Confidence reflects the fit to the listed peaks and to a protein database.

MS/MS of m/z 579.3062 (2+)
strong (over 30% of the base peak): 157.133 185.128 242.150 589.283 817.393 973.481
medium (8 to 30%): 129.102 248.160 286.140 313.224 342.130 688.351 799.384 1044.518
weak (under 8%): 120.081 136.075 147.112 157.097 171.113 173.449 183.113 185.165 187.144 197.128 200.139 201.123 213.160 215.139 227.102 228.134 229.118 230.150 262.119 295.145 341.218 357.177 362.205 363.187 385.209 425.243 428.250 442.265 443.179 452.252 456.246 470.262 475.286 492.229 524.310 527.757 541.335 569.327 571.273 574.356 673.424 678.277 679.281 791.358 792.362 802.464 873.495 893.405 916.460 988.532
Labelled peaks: 129.102 y1-H2O, 147.112 y1, 157.097 internal GV, 157.133 a2, 185.128 b2, 197.128 internal VP, 201.123 internal VE-CO, 227.102 internal PE, 228.134 internal AGV, 229.118 internal VE, 230.150 y2-H2O, 242.150 b3, 248.160 y2, 286.140 y5-H2O^2, 295.145 y5^2, 313.224 a4, 341.218 b4, 342.130 internal PED, 363.187 y3, 385.209 internal GVEV, 442.265 a5, 443.179 internal PEDT, 452.252 b5-H2O, 470.262 b5, 492.229 y4, 541.335 a6, 569.327 b6, 571.273 y5-H2O, 589.283 y5, 688.351 y6, 799.384 y7-H2O, 817.393 y7, 916.460 y8, 973.481 y9, 1044.518 y10
Rank 1: LAGVEVPEDTK
Chance of being right: 99%
Modified residues: none
Cleavages seen: 10 of 10
Measured neutral mass: 1156.598 Da
Order taken from the database: none
Another precursor seems to contribute: IGDAEVVITNK (2+), giving 171.113 b2, 357.177 b4, 362.205 y3, 475.286 y4, 574.356 y5, 673.424 y6, 802.464 y7, 988.532 y9

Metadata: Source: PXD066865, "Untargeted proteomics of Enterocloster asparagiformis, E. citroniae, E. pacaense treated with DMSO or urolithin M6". Sample conditions: material: cell lysate; treatment: vehicle (DMSO); time: 4 h. The protein sample was treated with trypsin for digestion. Data acquired on Orbitrap Fusion.